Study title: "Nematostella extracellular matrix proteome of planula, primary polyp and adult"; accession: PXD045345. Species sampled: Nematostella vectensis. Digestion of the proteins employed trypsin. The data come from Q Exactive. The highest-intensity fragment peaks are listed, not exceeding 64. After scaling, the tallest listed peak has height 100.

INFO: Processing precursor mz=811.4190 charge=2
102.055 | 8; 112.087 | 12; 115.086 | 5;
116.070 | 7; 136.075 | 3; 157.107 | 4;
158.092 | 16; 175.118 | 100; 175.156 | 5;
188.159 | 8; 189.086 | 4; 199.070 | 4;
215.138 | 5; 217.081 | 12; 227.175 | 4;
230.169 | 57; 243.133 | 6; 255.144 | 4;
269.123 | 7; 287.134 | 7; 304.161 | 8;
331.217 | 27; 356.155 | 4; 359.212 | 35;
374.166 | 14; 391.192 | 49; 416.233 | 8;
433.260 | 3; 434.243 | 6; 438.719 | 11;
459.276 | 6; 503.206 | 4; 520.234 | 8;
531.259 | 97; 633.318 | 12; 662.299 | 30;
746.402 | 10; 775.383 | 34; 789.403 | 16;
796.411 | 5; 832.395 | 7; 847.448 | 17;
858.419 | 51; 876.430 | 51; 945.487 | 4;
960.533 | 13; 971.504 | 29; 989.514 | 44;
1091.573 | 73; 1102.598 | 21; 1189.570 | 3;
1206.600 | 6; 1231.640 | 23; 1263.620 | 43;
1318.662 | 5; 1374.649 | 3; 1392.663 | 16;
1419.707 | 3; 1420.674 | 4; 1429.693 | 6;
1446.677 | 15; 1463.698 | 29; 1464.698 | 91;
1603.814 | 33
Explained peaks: 102.055 is immonium E, 112.087 is immonium R-NH3, 157.107 is y1-H2O, 158.092 is y1-NH3, 175.118 is y1, 189.086 is int(ES-CO), 199.070 is int(ES-H2O), 215.138 is int(LT), 217.081 is int(ES), 227.175 is int(LL), 230.169 is intact tag, 243.133 is int(LE), 287.134 is y2-NH3, 304.161 is y2, 331.217 is a1, 359.212 is b1, 374.166 is y3-NH3, 391.192 is y3, 416.233 is b2, 503.206 is y4-NH3, 520.234 is y4, 531.259 is b3, 633.318 is y5, 662.299 is b4, 746.402 is y6, 775.383 is b5, 847.448 is y7, 858.419 is b6-H2O, 876.430 is b6, 960.533 is y8, 971.504 is b7-H2O, 989.514 is b7, 1091.573 is y9, 1102.598 is b8, 1189.570 is y10-NH3, 1206.600 is y10, 1231.640 is b9, 1263.620 is y11, 1318.662 is b10, 1429.693 is b11-H2O
Best candidate: [TMT6plex]-EGDMLTLLESER
Estimated confidence: confident, 99%
Modified residues: a TMT 6/10/11-plex tag on the N-terminus; Formula: C65[13C]4H117N16[15N]O25S; Calculated monoisotopic mass: 1620.8232 Da; Share of listed intensity explained: 77%; Precursor neutral mass: 1620.823 Da; Stretches of unproven order: none